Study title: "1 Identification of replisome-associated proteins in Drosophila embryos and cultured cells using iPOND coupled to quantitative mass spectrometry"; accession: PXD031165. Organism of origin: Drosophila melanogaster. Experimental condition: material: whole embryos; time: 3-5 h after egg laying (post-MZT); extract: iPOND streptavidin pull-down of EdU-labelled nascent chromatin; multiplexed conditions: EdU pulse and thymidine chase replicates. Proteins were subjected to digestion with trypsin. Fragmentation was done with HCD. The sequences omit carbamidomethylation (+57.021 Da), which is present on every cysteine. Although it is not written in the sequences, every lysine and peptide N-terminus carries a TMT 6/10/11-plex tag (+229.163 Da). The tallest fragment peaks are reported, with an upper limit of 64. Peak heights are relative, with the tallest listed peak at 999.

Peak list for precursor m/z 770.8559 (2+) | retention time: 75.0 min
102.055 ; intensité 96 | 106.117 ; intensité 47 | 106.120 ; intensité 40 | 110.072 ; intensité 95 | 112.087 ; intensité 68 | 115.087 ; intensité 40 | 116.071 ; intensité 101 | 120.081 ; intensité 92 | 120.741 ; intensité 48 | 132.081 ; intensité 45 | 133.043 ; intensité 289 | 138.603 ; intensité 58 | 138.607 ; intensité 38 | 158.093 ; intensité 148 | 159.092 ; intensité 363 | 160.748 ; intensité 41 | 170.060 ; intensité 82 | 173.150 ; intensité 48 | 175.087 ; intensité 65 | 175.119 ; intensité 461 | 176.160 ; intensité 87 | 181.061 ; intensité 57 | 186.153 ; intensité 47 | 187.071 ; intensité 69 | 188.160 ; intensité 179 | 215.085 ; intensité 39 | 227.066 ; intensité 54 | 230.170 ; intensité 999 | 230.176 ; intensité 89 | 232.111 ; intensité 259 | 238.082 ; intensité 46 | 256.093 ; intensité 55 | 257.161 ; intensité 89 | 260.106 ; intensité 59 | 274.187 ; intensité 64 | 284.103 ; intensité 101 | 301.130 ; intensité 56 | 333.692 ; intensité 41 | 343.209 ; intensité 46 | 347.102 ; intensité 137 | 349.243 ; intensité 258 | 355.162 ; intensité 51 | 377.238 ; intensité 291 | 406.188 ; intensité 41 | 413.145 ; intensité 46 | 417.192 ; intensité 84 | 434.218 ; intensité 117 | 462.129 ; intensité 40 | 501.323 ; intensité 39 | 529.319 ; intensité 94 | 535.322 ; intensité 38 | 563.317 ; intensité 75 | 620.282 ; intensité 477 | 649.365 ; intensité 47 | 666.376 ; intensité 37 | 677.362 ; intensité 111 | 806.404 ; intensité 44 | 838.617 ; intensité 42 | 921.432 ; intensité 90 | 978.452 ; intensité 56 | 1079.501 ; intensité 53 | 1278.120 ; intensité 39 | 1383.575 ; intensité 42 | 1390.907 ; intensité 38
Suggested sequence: FWNEDGECVR - 99%
Mods: only the fixed ones
Monoisotopic mass: 1539.6979 Da
Error: -0.4 ppm
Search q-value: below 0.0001
Protein: Phospholipase A2 activating protein homolog (Plap, Q9GUB1)
Organism: Drosophila melanogaster
Precursor neutral mass: 1539.697 Da
Order taken from the database: none
Annotated peaks:
230.170  intact tag
620.282  y5
175.119  y1
159.092  imm. W
377.238  b1
133.043  imm. C(cam)
232.111  int(CV-CO)
349.243  a1
158.093  y1-NH3
347.102  int(GEC)
434.218  y3
677.362  b3
102.055  imm. E
120.081  imm. F
921.432  b5
257.161  y2-NH3
417.192  y3-NH3
563.317  b2
187.071  int(GE)
112.087  imm. R-NH3
274.187  y2
260.106  int(CV)
978.452  b6
301.130  int(WN)
649.365  a3
806.404  b4
462.129  int(DGEC)
535.322  a2